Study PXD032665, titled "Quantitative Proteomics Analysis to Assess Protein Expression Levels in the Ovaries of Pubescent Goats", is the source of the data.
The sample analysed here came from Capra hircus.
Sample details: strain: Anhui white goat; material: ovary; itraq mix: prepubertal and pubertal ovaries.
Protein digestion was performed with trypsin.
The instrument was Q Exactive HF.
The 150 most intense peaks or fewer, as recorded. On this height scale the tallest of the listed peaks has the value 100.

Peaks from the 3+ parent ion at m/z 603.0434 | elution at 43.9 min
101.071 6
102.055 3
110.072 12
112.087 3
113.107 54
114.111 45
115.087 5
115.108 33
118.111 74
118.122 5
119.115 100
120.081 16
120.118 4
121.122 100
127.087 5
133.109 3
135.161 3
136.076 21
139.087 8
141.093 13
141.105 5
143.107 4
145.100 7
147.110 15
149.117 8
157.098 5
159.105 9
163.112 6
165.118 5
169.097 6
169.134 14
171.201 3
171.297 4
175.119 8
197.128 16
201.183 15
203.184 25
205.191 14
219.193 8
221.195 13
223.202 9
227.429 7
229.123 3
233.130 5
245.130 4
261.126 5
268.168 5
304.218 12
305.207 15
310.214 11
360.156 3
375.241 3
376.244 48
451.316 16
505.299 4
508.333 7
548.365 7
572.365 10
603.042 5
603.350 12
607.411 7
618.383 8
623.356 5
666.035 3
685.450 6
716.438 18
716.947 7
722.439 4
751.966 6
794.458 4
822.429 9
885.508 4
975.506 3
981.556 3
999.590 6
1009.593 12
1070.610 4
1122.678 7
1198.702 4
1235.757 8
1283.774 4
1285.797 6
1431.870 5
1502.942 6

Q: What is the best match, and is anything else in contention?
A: (+304.21)-APVLLSSLDRK(+304.21)
Chance of being right: 0.99

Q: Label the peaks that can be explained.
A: 121.122: reporter ion | 119.115: reporter ion | 118.111: reporter ion | 113.107: reporter ion | 376.244: b1 | 114.111: reporter ion | 115.108: reporter ion | 716.438: y10 2+ | 451.316: y1 | 1009.593: y6 | 304.218: y2 2+ | 572.365: b3 | 618.383: y8 2+ | 1235.757: y8 | 607.411: y2 | 1122.678: y7 | 685.450: b4 | 603.042: precursor 3+ | 118.122: reporter ion | 1431.870: y10 | 722.439: y3 | 120.118: reporter ion | 505.299: y6 2+ | 112.087: immonium R-NH3